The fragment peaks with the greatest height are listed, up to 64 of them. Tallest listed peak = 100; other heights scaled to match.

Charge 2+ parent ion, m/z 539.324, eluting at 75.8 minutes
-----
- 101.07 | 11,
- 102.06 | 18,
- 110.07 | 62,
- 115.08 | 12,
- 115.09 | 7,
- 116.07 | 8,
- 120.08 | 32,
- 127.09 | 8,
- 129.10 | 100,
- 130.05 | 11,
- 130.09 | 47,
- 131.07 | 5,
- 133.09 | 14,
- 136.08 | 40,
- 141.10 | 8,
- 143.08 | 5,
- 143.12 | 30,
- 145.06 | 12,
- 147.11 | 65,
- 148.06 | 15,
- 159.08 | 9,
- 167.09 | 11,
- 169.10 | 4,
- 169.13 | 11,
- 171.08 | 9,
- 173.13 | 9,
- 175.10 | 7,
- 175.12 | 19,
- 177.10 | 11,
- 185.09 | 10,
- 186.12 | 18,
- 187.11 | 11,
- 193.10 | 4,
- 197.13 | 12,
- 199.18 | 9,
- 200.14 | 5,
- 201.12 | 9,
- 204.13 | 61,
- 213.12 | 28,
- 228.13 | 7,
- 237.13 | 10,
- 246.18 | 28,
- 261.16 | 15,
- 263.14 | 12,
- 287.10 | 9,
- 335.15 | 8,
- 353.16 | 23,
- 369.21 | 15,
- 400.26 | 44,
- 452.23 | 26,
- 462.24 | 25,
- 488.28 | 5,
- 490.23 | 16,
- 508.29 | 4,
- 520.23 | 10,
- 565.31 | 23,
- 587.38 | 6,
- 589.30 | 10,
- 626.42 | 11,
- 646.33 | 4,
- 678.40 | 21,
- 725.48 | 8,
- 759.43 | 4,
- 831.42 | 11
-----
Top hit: GTH(+57.02)VIIPVGK
Confidence: likely, 65%
Other contenders: (+57.02)-GTHVIIPVGK, long shot, 10%
Too few site-determining ions to place the modification firmly.
Assigned peaks (best match):
  147.11 y1
  204.13 y2
  400.26 y4
  626.42 y6
  159.08 b2
  353.16 b3
  452.23 b4
  565.31 b5
  678.40 b6
  129.10 y1-18
  130.09 y1-17
  186.12 y2-18
  187.11 y2-17
  335.15 b3-18
  508.29 internal TH(+57.02)VI
  110.07 Imm-H

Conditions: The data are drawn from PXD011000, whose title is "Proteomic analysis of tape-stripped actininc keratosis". Material from Homo sapiens was analysed. Sample conditions: material: skin stratum corneum (tape strip); clinical group: actinic keratosis lesion. Proteolysis was carried out with trypsin. The spectra come from Q Exactive, and fragmentation was by HCD.